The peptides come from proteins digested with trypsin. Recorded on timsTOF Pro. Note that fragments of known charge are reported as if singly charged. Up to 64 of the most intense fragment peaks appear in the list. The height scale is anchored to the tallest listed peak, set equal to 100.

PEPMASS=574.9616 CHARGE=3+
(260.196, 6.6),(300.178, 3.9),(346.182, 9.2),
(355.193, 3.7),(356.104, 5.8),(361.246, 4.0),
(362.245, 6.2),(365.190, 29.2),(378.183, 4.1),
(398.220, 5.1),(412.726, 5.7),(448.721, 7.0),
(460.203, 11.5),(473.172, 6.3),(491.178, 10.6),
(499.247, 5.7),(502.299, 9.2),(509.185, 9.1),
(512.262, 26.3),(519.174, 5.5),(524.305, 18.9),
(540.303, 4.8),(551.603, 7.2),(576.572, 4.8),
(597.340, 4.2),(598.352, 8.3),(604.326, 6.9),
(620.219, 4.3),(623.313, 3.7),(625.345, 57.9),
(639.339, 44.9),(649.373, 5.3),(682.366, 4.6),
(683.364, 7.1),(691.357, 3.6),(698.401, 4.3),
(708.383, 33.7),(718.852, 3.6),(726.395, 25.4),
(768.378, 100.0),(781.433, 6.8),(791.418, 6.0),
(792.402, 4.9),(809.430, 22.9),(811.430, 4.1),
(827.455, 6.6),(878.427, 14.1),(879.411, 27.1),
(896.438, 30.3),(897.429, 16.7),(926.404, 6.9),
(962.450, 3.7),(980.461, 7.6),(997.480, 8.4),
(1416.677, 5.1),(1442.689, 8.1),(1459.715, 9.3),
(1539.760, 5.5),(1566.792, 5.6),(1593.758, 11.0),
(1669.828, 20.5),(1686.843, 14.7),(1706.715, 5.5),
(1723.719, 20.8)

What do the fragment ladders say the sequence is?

Precursor m/z 574.9616 at 3+ works out to 1721.863 Da neutral mass.

y ions, from the C-terminus, starting at water plus a proton (19.018):
y2 260.196: +241.178 = perhaps K + L/I (order unknown)
y3 361.246: +101.050 = T
y4 524.305: +163.059 = Y
y5 639.339: +115.034 = D
y6 768.378: +129.039 = E
y7 896.438: +128.060 = Q
y8 997.480: +101.042 = T
From the last y ion to the whole peptide (MH+): 725.39 = a stretch that the mass alone does not identify

b series from the N-terminal end, starting value H+ (1.007):
b(n) 365.190: +364.183 = a stretch that the mass alone does not identify
b(n) 512.262: +147.072 = F
b(n) 625.345: +113.083 = L/I
b(n) 726.395: +101.050 = T
b(n) 827.455: +101.060 = T

So far the sequence reads <364.183>FLTTQEDYT<241.178>, with masses in place of the unread parts. Mass does not tell L from I, so L stands for either.

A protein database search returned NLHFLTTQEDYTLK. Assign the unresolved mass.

NLH accounts for the 364.183 gap (calc. 364.186).
LK accounts for the 241.178 gap (calc. 241.179).
Calculated mass 1721.862 Da; observed 1721.863 Da.

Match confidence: 99%
Peak identities: {"y6": 768.378, "b5": 625.345, "y5": 639.339, "b6-18": 708.383, "y7": 896.438, "b3": 365.190, "y7-17": 879.411, "b4": 512.262, "b6": 726.395, "b7-18": 809.430, "y4": 524.305, "y7-18": 878.427, "int TTQE": 460.203, "int EDYT": 509.185, "y8": 997.480, "y8-17": 980.461, "y7^2": 448.721, "b7": 827.455, "y2": 260.196, "y8^2": 499.247, "int LHF": 398.220, "a6": 698.401, "y3": 361.246, "b6-17^2": 355.193}